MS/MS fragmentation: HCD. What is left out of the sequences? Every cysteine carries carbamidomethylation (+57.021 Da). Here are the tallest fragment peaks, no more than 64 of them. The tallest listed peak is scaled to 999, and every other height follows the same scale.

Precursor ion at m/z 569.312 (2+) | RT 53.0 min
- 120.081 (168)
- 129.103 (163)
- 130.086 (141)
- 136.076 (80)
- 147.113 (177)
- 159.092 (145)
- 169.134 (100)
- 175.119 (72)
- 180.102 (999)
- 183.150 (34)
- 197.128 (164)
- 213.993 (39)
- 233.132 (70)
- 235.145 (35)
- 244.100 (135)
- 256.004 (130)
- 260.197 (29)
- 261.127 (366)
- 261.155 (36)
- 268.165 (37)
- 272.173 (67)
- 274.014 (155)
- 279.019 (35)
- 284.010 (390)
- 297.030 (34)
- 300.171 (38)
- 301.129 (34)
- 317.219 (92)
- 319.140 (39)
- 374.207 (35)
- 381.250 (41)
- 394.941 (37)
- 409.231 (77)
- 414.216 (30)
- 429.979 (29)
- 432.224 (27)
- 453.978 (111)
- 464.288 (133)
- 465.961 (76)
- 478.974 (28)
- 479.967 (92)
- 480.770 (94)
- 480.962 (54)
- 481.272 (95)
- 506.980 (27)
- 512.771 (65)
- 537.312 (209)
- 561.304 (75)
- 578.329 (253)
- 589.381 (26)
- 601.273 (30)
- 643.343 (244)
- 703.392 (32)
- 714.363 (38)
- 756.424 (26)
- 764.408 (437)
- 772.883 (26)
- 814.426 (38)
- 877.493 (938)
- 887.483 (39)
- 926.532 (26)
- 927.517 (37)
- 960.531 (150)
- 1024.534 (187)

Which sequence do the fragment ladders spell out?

A neutral mass of 1136.609 Da follows from the precursor at m/z 569.312 with charge 2+.

y series, C-terminal end first, starting from the mass of water plus a proton (19.018):
y1 147.113: +128.095 = K
y2 260.197: +113.084 = L/I
y3 317.219: +57.022 = G
y4 464.288: +147.069 = F
y5 578.329: +114.041 = N
y6 764.408: +186.079 = W
y7 877.493: +113.085 = L/I
y8 1024.534: +147.041 = M(+15.99)
Remaining mass between the last y ion and MH+: 113.08 = L/I

Series: b; read from: N-terminus; start: a proton (1.007):
b2 261.127: +260.120 = perhaps L/I + M(+15.99), or P + Y (order unknown)
b3 374.207: +113.080 = L/I

IM[Oxidation]LWNFGIK is the matched peptide, and its calculated mass is 1136.605 Da. Note that the steps do not separate L from I.

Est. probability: 99%
Labelled peaks: 877.493 y7 | 764.408 y6 | 261.127 b2 | 578.329 y5 | 537.312 parent-CH4SO 2+ | 1024.534 y8 | 147.113 y1 | 120.081 imm. F | 197.128 b2-CH4SO | 129.103 y1-H2O | 960.531 y8-CH4SO | 159.092 imm. W | 130.086 y1-NH3 | 464.288 y4 | 481.272 y8-CH4SO 2+ M+1 | 480.770 y8-CH4SO 2+ | 317.219 y3 | 561.304 y5-NH3 | 233.132 a2 | 512.771 y8 2+ | 319.140 int(NFG) | 814.426 b7-CH4SO | 300.171 int(LW) | 374.207 b3 | 301.129 int(WN) | 414.216 int(LWN) | 260.197 y2 | 432.224 int(NFGI)